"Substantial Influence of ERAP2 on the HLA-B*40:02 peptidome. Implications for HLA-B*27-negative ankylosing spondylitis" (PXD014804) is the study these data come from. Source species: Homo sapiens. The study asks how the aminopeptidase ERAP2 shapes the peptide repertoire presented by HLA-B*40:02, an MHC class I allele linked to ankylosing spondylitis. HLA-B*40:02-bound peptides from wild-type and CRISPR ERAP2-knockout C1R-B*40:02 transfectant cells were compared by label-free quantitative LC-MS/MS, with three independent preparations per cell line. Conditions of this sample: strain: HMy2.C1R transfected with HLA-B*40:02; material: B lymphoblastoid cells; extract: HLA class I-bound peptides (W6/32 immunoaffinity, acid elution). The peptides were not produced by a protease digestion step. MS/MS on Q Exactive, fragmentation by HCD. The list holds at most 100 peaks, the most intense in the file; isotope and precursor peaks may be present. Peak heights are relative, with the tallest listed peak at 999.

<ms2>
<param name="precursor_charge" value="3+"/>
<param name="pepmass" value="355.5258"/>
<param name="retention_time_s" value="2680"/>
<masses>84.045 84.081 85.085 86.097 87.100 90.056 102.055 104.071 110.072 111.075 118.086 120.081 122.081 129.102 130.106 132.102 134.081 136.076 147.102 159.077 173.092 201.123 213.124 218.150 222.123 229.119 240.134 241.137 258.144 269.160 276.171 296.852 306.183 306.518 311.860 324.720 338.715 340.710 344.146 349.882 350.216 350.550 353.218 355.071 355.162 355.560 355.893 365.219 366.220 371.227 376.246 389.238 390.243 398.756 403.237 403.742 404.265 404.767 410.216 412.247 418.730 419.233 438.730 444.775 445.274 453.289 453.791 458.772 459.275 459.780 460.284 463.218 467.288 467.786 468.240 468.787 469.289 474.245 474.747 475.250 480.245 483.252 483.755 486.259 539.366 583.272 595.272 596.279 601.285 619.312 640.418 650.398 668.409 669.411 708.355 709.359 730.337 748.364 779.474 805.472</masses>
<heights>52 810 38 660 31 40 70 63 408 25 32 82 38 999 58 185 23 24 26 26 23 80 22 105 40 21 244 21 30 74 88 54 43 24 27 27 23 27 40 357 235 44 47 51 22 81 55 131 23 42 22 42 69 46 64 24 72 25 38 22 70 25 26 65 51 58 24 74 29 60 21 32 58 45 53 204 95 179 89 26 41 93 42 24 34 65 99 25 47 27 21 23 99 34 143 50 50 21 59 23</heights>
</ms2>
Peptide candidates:
1. VEKIDDFKA (prob. 0.99)
Elemental formula: C48H77N11O16 | Calculated monoisotopic mass: 1063.5550 Da | Precursor mass error: +0.6 ppm | Matched intensity: 38% | Bonds covered: 8 of 8 | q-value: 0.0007 | Protein match: Thymidylate synthase (TYMS, P04818)
What each peak is: imm(E-H2O) = 84.045, imm(K-NH3) = 84.081, imm(K-NH3) isotope = 85.085, imm(L/I) = 86.097, imm(L/I) isotope = 87.100, y1 = 90.056, imm(E) = 102.055, imm(F) = 120.081, a2 = 201.123, y2 = 218.150, b2 = 229.119, internal IDD = 344.146, internal EKI-H2O = 353.218, y3 = 365.219, y3 isotope = 366.220, internal EKI = 371.227, y7-NH3++ = 410.216, y7++ = 418.730, y7++ isotope = 419.233, y4-NH3 = 463.218, y8-H2O++ = 474.245, y8-H2O++ isotope = 474.747, y8-H2O++ 2nd isotope = 475.250, y4 = 480.245, y8++ = 483.252, y8++ isotope = 483.755, internal EKID = 486.259, y5 = 595.272, y5 isotope = 596.279, y6 = 708.355, y6 isotope = 709.359